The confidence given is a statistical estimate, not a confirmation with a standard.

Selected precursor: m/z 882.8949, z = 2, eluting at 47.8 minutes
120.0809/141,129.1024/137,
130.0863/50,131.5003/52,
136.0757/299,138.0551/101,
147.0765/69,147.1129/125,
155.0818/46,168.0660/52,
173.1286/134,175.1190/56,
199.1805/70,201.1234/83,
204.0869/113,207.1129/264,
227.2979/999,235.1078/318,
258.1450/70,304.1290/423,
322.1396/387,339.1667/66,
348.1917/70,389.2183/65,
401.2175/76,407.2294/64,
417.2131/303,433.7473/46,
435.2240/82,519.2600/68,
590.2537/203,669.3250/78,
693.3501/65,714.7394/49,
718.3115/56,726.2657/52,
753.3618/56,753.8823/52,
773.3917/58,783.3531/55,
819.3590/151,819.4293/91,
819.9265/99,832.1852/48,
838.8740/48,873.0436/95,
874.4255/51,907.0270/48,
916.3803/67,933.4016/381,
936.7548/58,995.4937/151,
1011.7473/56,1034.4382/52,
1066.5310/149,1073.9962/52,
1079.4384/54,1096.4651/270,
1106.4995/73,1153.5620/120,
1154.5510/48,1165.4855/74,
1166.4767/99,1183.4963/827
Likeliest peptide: AYSLFSYNTQGRDNE (0.99)
Elemental formula: C76H109N21O28
Theoretical neutral mass: 1763.7751 Da
Error: +0.1 ppm
Bond coverage: 9 of 14
Protein: Serum amyloid P-component (APCS, P02743)
Observed mass: 1763.775 Da
Fragment ions: {"imm F": 120.08, "imm Y": 136.08, "internal-SL-CO": 173.13, "internal-SL": 201.12, "a(2)": 207.11, "b(2)": 235.11, "b(3)-H2O": 304.13, "b(3)": 322.14, "internal-SLF": 348.19, "a(4)": 407.23, "b(4)-H2O": 417.21, "b(4)": 435.22, "y(5)": 590.25, "b(6)": 669.33, "y(6)": 718.31, "y(7)": 819.36, "y(8)-NH3": 916.38, "y(8)": 933.40, "y(9)-NH3": 1079.44, "y(9)": 1096.47, "y(10)-H2O": 1165.49, "y(10)-NH3": 1166.48, "y(10)": 1183.50}

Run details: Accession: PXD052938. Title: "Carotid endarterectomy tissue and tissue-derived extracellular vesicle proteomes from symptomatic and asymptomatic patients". Sample from Homo sapiens. Protease for the digest: trypsin. Run on Orbitrap Exploris 480, fragmented with HCD.